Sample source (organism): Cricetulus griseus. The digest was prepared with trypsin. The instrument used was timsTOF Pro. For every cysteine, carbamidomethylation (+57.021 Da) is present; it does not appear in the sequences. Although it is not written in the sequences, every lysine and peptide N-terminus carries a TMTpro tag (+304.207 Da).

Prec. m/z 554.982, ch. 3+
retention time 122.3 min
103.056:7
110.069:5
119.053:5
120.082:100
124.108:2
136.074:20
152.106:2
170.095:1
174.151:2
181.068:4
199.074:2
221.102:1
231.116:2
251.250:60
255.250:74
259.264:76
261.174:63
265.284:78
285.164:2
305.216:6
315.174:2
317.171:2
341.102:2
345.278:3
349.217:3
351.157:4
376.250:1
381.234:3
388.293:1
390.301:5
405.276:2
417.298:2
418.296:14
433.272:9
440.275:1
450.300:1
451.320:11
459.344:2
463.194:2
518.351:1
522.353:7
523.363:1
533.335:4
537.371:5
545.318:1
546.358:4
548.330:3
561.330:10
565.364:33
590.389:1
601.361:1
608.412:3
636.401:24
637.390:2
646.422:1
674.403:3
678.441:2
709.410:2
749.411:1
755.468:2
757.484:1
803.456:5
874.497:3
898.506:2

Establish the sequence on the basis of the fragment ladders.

The precursor ion at m/z 554.982 carries charge 3+, so its neutral mass is 1661.924 Da.

y ladder, read from the C-terminal end, beginning with water plus a proton (19.018):
y1 451.320: +432.302 = K(+304.21)
y2 522.353: +71.033 = A
y3 637.390: +115.037 = D
From the final y ion to the full peptide (MH+): 1025.54 = residues not identified by this step

b ions in order from the N-terminus, measured from a proton (1.007):
b1 418.296: +417.289 = L/I with the terminal +304.21
b2 565.364: +147.068 = F
b3 636.401: +71.037 = A
b5 898.506: +262.105 = possibly D + F

Across the two ladders, b 898.506 to the complement of y 637.390: 128.04 = Q

Together the steps give LFA<262.105>QDAK, with each open stretch written as its mass. Each L may be isoleucine.

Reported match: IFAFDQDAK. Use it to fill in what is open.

The gap of 262.105 is FD, calculated 262.095.
Total: 1661.927 Da calculated, 1661.924 Da from the precursor.

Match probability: 0.99
Fragment assignments:
y1	451.32
y2	522.35
y3	637.39
b1	418.30
b2	565.36
b3	636.40
b5	898.51
a1	390.30
a2	537.37
a3	608.41
immonium F	120.08